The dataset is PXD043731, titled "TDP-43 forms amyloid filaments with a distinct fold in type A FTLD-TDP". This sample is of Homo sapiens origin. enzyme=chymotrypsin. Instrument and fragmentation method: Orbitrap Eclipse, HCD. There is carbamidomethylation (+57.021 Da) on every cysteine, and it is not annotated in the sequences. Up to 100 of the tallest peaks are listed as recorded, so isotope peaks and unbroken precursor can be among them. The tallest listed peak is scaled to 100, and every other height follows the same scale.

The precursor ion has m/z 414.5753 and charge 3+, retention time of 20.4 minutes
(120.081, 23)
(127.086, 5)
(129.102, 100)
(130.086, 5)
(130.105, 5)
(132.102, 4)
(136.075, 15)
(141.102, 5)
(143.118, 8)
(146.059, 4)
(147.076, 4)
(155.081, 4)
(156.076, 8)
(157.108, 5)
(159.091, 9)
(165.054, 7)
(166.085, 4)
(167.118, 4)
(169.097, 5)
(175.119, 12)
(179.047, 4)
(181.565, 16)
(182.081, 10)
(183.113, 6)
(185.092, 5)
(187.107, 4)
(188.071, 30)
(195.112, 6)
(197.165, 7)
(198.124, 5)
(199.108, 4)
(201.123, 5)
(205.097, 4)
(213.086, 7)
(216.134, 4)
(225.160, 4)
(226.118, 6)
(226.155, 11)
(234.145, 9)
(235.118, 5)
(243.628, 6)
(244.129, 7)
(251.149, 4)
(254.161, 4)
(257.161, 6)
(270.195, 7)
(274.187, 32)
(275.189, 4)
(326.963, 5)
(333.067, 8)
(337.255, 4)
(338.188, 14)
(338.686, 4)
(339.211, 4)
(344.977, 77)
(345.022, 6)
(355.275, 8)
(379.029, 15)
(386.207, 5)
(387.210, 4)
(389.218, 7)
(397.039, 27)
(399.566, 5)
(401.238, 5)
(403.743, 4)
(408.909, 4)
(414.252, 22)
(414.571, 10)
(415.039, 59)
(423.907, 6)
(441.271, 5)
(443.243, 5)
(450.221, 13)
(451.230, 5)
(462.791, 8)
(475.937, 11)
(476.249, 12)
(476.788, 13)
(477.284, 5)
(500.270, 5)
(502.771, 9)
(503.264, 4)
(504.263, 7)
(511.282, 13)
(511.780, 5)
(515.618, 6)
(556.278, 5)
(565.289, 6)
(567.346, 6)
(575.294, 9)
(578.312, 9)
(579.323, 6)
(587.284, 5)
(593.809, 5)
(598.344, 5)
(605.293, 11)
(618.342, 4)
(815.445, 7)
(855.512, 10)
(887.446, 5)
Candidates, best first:
  KLIPDPKSESK, probability 0.90
Modifications: none
Formula: C55H96N14O18
Precursor mass error: +1.1 ppm
Bond coverage: 5 of 10
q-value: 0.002
Protein's organism: Homo sapiens
Residues whose order the peaks leave open: K1-I3, P4-D5, S8-E9, S10-K11
Fragment ions: y1-H2O = 129.102 | y1-NH3 = 130.086 | y1-H2O M+1 = 130.105 | y2-H2O = 216.134 | b2-NH3 = 225.160 | y2 = 234.145 | b3-H2O = 337.255 | y6 2+ = 338.188 | y6 2+ M+1 = 338.686 | b3 = 355.275 | y4 = 450.221 | b5 = 567.346 | y5 = 578.312 | y8 = 887.446